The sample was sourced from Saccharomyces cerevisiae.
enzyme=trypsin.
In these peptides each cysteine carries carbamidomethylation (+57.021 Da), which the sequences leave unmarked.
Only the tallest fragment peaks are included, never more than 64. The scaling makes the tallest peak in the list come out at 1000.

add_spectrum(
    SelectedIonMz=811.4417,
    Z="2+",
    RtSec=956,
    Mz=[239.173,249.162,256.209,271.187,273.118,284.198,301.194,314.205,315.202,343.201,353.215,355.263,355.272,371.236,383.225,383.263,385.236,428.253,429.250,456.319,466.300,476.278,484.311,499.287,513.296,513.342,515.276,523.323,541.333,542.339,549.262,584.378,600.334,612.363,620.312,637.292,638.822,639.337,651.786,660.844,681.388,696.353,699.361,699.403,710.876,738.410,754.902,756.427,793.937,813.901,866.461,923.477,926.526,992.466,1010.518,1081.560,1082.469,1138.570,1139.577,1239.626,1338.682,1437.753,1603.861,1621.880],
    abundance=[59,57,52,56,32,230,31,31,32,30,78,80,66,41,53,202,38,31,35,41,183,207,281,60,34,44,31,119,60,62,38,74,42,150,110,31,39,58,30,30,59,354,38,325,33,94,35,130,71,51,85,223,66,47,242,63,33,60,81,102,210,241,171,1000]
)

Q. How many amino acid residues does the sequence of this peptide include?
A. Peptide length = 17 residues.

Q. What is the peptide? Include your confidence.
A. IAVVTGASGGIGYEVTK
Match confidence: 99%

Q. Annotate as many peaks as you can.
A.
internal-GASG 273.118
b3+ 284.198
a4+ 355.272
b4+ 383.263
a5+ 456.319
b5-H2O+ 466.300
y4+ 476.278
b5+ 484.311
a6+ 513.342
b6-H2O+ 523.323
b6+ 541.333
a7+ 584.378
b7+ 612.363
y13++ 620.312
y5+ 639.337
y14-H2O++ 660.844
b8-H2O+ 681.388
y6+ 696.353
b8+ 699.403
y15-NH3++ 710.876
b9-H2O+ 738.410
y16++ 754.902
b9+ 756.427
y8+ 866.461
y9+ 923.477
b11+ 926.526
y10+ 1010.518
y11+ 1081.560
y12+ 1138.570
y12+ M+1 1139.577
y13+ 1239.626
y14+ 1338.682
y15+ 1437.753
precursor+ 1621.880